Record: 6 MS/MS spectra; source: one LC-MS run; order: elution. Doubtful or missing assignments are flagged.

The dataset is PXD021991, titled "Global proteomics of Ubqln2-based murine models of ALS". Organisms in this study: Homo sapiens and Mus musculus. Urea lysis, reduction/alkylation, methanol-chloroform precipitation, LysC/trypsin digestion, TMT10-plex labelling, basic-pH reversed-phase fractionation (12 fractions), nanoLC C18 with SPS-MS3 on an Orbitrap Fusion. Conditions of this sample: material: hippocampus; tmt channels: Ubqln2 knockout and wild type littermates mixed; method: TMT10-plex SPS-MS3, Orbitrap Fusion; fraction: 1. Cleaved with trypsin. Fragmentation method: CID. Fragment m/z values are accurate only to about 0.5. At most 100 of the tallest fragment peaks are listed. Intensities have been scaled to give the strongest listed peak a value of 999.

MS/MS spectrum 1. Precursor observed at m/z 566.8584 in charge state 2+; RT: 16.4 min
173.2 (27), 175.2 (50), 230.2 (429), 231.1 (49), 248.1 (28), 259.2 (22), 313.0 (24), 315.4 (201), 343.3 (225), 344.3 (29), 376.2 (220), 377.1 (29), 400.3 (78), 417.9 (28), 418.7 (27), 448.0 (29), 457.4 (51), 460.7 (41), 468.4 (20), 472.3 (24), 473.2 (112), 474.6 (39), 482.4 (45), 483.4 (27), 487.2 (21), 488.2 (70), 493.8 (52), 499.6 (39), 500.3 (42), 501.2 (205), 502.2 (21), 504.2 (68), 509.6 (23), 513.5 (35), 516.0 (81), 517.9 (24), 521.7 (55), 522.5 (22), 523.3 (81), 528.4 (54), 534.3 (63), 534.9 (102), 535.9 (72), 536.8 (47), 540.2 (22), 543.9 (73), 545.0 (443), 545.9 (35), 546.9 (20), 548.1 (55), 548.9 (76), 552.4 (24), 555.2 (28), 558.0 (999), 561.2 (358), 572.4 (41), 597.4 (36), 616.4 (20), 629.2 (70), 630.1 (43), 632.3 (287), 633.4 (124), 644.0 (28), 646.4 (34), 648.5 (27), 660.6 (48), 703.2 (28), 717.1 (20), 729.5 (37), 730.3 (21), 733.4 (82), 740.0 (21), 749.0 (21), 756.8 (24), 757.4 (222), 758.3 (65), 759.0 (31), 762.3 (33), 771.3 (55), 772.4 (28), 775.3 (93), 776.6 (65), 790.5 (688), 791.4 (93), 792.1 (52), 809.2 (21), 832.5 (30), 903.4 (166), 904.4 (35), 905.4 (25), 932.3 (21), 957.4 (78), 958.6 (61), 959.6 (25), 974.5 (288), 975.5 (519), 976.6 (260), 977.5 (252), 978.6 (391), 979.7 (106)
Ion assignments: 376.2 y1 +K[+229.1629], 504.2 y2 +Q, 561.2 y3 +G, 632.3 y4 +A, 733.4 y5 +T, 790.5 y6 +G, 343.3 b1 +[+229.1629]-L, 400.3 b2 +G, 501.2 b3 +T, 572.4 b4 +A, 629.2 b5 +G, 757.4 b6 +Q, 473.2 a3, 558.0 prec-H2O²⁺, 377.1 y1 iso1, 502.2 b3 iso1, 633.4 y4 iso1, 758.3 b6 iso1, 791.4 y6 iso1
Potential peptides: {"[+229.1629]-LGTAGQK[+229.1629]": "near certain, 98%"}
Modifications: a TMT 6/10/11-plex tag on the N-terminus and a TMT 6/10/11-plex tag on K7 | Backbone bonds with an ion: 6 of 6 | Order not fixed by the main ion series: none

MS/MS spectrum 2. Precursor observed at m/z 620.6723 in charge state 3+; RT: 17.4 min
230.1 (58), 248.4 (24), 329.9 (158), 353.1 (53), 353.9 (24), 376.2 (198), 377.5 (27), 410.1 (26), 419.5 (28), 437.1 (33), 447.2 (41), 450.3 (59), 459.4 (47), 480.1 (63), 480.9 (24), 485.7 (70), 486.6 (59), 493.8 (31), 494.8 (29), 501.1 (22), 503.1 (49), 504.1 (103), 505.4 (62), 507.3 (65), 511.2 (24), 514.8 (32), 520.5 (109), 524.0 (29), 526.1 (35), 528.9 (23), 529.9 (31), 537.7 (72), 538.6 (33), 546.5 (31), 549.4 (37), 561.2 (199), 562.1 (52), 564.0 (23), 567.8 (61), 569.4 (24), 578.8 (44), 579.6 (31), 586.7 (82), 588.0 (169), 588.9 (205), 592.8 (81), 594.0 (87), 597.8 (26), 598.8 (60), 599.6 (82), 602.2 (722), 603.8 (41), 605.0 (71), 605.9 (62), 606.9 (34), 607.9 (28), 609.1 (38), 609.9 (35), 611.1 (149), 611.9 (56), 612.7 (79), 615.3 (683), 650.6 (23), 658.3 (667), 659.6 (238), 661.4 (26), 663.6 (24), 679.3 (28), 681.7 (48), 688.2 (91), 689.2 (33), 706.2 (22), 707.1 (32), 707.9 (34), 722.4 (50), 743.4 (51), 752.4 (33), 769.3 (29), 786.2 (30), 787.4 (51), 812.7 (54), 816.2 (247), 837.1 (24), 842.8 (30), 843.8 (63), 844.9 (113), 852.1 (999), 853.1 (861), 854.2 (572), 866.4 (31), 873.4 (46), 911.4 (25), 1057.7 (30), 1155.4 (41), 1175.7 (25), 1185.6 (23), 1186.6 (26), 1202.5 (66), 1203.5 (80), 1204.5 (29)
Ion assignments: 376.2 y1 +K[+229.1629], 447.2 y2 +A, 504.1 y3 +G, 561.2 y4 +G, 658.3 y5 +P, 329.9 y5²⁺, 873.4 y7 +SQ, 1202.5 b9, 602.2 b9²⁺, 688.2 b4-NH3, 592.8 b9-H2O²⁺, 562.1 y4 iso1, 689.2 b4-NH3 iso1
Potential peptides: {"[+229.1629]-GMMRPNASQPGGAK[+229.1629]": "near certain, 99%"}
Modifications: a TMT 6/10/11-plex tag on the N-terminus and a TMT 6/10/11-plex tag on K14 | Backbone bonds with an ion: 6 of 13 | Order not fixed by the main ion series: G1-A7, S8-Q9

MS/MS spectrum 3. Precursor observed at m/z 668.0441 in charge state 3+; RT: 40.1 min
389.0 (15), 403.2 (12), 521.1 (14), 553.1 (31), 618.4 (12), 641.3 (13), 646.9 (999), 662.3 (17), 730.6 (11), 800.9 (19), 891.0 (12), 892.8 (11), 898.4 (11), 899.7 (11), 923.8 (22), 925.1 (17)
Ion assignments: 553.1 b6²⁺
Potential peptides: {"[+229.1629]-IAEM[+15.9949]GK[+229.1629]PVLGENNR": "toss-up, 60%"}

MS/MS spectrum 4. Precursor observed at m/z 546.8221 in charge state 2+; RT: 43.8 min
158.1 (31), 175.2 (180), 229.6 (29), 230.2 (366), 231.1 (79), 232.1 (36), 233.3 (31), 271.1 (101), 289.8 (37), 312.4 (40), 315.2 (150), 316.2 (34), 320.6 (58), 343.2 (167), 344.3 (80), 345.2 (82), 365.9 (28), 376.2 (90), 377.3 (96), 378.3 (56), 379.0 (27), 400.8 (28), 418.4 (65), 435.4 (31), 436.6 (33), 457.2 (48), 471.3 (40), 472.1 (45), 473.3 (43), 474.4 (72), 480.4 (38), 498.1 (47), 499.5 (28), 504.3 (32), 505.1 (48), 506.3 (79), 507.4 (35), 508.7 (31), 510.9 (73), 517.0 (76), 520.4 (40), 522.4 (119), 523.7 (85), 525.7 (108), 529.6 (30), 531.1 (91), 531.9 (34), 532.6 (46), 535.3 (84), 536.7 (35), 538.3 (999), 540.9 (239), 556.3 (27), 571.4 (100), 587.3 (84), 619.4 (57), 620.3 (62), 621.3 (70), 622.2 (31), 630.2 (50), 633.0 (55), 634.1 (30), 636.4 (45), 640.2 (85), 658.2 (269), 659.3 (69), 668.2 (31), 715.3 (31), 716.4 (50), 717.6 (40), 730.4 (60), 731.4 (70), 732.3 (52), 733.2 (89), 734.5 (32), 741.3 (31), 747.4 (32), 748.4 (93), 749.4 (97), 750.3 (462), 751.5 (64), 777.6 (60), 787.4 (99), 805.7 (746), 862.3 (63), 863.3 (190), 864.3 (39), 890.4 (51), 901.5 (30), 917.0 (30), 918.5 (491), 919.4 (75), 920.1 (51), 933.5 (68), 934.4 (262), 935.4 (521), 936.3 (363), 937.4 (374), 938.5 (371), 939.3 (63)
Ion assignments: 175.2 y1 +R, 435.4 y3 +FL, 522.4 y4 +S, 636.4 y5 +N, 750.3 y6 +N, 343.2 b1 +[+229.1629]-I, 457.2 b2 +N, 571.4 b3 +N, 658.2 b4 +S, 918.5 b6 +FL, 271.1 y2-NH3, 504.3 y4-H2O, 640.2 b4-H2O, 787.4 b5-H2O, 901.5 b6-NH3, 315.2 a1, 538.3 prec-H2O²⁺, 659.3 b4 iso1, 751.5 y6 iso1, 919.4 b6 iso1
Potential peptides: {"[+229.1629]-INNSFLR": "near certain, 99%"}
Modifications: a TMT 6/10/11-plex tag on the N-terminus | Backbone bonds with an ion: 5 of 6 | Order not fixed by the main ion series: F5-L6

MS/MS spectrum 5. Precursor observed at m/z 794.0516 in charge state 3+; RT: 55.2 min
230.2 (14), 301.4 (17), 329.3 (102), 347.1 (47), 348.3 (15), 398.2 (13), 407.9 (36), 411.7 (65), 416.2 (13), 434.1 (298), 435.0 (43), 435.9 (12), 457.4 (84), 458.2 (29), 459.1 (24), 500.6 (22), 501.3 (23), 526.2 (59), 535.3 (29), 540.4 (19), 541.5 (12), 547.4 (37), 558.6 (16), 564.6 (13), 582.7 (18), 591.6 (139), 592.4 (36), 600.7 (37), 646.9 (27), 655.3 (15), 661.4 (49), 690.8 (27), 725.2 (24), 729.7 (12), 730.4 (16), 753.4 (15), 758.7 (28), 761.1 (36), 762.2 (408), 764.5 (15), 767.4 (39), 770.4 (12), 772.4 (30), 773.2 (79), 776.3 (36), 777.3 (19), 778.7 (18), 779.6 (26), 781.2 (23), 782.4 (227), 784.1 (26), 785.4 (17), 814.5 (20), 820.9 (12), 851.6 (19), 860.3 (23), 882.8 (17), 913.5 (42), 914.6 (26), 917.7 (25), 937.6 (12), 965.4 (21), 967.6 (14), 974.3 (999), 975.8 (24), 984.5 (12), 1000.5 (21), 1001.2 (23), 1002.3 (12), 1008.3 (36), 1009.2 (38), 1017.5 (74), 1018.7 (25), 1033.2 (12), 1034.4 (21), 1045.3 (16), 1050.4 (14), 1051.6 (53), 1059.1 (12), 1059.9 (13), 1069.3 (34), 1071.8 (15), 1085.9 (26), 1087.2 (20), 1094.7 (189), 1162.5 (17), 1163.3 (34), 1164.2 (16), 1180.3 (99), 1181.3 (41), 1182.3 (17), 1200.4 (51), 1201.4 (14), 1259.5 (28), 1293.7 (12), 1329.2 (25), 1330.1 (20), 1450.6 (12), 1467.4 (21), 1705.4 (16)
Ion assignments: 347.1 y3 +TAR, 434.1 y4 +S, 547.4 y5 +I, 661.4 y6 +N, 1051.6 y9 +NM[+15.9949]E, 526.2 y9²⁺, 1180.3 y10 +E, 690.8 y12²⁺ +SI, 784.1 y14²⁺ +VS, 329.3 b1 +[+229.1629]-V, 913.5 b6, 457.4 b6²⁺, 1000.5 b7 +S, 1200.4 b9 +SI, 600.7 b9²⁺, 860.3 b13²⁺, 974.3 b15²⁺ +NI, 772.4 y7-H2O, 1034.4 y9-NH3, 591.6 b9-H2O²⁺, 1094.7 b18-H2O²⁺, 435.0 y4 iso1, 914.6 b6 iso1, 1181.3 y10 iso1, 1201.4 b9 iso1
Potential peptides: {"[+229.1629]-VPNNC[+57.0215]VSSIENM[+15.9949]ENISTAR": "near certain, 99%"}
Modifications: a TMT 6/10/11-plex tag on the N-terminus, carbamidomethylation on C5 and oxidation on M12 | Backbone bonds with an ion: 10 of 18 | Order not fixed by the main ion series: P2-C5, S8-I9, N11-E13, T17-R19

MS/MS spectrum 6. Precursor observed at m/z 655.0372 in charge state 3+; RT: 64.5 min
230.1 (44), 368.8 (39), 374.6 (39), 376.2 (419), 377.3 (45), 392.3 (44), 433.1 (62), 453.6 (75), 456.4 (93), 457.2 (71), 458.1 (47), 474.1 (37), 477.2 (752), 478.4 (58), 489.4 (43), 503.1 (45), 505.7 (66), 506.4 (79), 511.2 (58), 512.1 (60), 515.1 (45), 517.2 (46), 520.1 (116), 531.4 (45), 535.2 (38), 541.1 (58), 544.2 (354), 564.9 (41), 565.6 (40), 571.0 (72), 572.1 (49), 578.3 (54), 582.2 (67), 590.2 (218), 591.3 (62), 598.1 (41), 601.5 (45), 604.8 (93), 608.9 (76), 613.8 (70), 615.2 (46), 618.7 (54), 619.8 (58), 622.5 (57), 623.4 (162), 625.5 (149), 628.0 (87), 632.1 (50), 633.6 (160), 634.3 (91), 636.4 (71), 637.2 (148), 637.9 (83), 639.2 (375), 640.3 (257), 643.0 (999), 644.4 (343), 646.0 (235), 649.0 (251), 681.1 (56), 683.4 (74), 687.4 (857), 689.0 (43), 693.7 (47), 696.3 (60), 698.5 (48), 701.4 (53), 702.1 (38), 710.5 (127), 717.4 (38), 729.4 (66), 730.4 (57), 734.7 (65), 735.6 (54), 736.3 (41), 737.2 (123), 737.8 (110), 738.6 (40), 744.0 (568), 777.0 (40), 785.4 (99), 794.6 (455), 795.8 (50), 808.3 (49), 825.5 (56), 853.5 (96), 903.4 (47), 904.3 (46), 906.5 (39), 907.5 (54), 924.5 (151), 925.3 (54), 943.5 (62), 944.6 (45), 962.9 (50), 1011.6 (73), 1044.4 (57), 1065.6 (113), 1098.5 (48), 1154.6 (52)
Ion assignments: 376.2 y1 +K[+229.1629], 477.2 y2 +T, 590.2 y3 +I, 737.2 y4 +M[+15.9949], 520.1 y7²⁺ +SSQ, 710.5 y11²⁺, 544.2 b3 +[+229.1629]-NLS, 924.5 b7, 1011.6 b8 +S, 1098.5 b9 +S, 687.4 b11²⁺ +QM[+15.9949], 744.0 b12²⁺ +I, 794.6 b13²⁺ +T, 623.4 b4-H2O, 785.4 b13-H2O²⁺, 649.0 prec-H2O³⁺, 377.3 y1 iso1, 478.4 y2 iso1, 591.3 y3 iso1, 925.3 b7 iso1
Potential peptides: {"[+229.1629]-NLSPPSVSSQM[+15.9949]ITK[+229.1629]": "near certain, 99%"}
Modifications: a TMT 6/10/11-plex tag on the N-terminus, oxidation on M11 and a TMT 6/10/11-plex tag on K14 | Backbone bonds with an ion: 8 of 13 | Order not fixed by the main ion series: N1-S3, P4-V7